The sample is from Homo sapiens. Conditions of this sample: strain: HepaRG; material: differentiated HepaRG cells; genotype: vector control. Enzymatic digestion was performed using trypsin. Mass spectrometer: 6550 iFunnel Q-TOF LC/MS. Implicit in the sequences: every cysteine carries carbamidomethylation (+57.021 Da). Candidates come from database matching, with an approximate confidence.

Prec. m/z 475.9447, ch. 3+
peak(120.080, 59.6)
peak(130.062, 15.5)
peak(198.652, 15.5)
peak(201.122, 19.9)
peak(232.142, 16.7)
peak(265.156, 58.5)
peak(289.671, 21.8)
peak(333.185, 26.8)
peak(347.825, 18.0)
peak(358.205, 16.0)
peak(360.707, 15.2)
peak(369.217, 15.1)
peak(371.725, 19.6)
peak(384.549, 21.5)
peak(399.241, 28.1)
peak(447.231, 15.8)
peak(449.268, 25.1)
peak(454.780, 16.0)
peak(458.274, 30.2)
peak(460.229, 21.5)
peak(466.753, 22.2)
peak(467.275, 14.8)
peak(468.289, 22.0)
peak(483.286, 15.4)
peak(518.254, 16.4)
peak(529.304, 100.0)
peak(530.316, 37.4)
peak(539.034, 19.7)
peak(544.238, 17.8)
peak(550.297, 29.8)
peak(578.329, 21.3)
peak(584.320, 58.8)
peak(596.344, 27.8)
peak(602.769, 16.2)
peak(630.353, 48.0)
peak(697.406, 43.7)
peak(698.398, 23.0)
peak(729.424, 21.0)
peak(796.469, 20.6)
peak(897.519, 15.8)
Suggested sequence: KVVPCLVTPVTGR
Match probability: 0.99
Calculated mass: 1424.8174 Da
Precursor mass error: -3.6 ppm
Explained intensity: 45%
Organism: Homo sapiens
What each peak is: y5+ at 529.304 | b5+ at 584.320 | y5++ at 265.156 | y6+ at 630.353 | b6+ at 697.406 | y10++ at 550.297 | y3+ at 333.185 | b8++ at 449.268 | y7+ at 729.424 | b7+ at 796.469 | VT internal at 201.122 | y2+ at 232.142 | b8+ at 897.519